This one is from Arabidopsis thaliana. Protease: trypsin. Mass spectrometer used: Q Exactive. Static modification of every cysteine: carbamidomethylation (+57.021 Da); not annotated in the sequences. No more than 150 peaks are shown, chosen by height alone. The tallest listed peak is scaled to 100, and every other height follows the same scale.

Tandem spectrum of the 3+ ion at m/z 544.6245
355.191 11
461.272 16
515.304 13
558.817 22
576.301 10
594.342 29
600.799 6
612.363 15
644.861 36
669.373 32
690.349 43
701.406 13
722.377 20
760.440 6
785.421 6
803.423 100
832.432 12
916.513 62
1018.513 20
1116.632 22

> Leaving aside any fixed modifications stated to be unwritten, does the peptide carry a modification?
No, nothing to report.

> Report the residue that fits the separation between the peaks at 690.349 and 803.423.
They sit 113.074 apart, and that matches leucine or isoleucine (L/I) (residue mass 113.084).

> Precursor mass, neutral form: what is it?
The expression (m/z − 1.00728) × 3 evaluates to 1630.852 Da.

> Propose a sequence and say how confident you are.
DDLTASLILNDKGEK
Assignment confidence: 0.99

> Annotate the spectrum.
461.272: y4, 576.301: y5, 690.349: y6, 803.423: y7, 916.513: y8, 515.304: y9(2+), 1116.632: y10, 558.817: y10(2+), 594.342: y11(2+), 644.861: y12(2+), 701.406: y13(2+), 785.421: y7-H2O

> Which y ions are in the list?
y4, y5, y6, y7, y8, y9, y10, y11, y12 and y13.

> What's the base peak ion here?
m/z 803.423 is identified as y7, representing the last 7 residues (LNDKGEK), charge 1+.

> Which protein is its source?
Mitochondrial outer membrane protein porin 3 (VDAC3, Q9SMX3), residues 167 to 181 (not unique: other genes encoding it, 1).